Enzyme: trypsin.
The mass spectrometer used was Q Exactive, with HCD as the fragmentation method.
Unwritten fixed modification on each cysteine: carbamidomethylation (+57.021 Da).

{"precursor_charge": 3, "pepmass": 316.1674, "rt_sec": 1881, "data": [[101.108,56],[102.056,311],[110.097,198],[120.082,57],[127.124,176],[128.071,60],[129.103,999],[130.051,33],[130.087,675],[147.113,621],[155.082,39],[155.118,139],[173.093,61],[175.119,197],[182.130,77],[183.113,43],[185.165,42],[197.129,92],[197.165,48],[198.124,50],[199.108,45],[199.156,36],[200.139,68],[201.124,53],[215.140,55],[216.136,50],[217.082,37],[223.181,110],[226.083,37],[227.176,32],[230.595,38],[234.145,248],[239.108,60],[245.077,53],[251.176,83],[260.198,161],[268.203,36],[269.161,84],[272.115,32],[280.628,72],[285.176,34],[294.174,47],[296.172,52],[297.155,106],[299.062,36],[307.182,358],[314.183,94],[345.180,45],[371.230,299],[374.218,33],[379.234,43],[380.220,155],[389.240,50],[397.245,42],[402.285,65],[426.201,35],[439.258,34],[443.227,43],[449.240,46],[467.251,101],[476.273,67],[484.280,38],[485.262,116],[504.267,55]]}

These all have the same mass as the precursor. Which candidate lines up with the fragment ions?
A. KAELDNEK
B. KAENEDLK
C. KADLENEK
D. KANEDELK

Candidate D. Compare the matched b and y ions: 2 for A, 5 for B, 2 for C and 7 for D.

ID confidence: 99%
Matched peaks: 101.11 -> a1; 102.06 -> immonium E; 129.10 -> y1-H2O; 130.09 -> y1-NH3; 147.11 -> y1; 182.13 -> b2-H2O; 183.11 -> b2-NH3; 200.14 -> b2; 260.20 -> y2; 296.17 -> b3-H2O; 297.16 -> b3-NH3; 314.18 -> b3; 371.23 -> y3-H2O; 389.24 -> y3; 426.20 -> b4-NH3; 443.23 -> b4; 504.27 -> y4